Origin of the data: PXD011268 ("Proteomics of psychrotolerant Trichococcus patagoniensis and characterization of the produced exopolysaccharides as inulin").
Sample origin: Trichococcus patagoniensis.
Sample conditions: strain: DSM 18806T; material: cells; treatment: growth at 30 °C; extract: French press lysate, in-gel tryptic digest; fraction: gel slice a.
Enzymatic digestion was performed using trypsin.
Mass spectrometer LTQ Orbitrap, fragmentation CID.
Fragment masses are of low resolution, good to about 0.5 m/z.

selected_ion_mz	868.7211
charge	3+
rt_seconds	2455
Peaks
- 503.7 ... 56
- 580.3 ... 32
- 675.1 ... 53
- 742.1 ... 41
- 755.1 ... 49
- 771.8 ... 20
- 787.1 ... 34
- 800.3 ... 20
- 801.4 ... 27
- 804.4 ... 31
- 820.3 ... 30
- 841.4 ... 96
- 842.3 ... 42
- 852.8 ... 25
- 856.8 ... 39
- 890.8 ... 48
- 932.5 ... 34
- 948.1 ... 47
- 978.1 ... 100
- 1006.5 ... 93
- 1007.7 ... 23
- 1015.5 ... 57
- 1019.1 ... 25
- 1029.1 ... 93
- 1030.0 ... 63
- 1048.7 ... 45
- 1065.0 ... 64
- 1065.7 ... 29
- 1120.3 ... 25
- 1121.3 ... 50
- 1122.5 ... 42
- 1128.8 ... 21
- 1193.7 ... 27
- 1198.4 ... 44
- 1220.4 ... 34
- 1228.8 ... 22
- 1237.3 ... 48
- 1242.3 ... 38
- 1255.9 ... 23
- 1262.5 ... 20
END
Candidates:
- MSEQAC[+57.0215]EEAGYKVDPEVS[+27.9949]MIFR [long shot, 35%]
Observed mass: 2603.141 Da
Peak labels:
- 1006.5: y8
- 1065.0: y18++
- 675.1: y11++
- 1121.3: y9
- 1237.3: y21++
- 742.1: b13++
- 1220.4: y10
- 820.3: y14++
- 1193.7: y20++
- 1120.3: y19-H2O++ or y19-NH3++
- 1128.8: y19++
- 800.3: b14++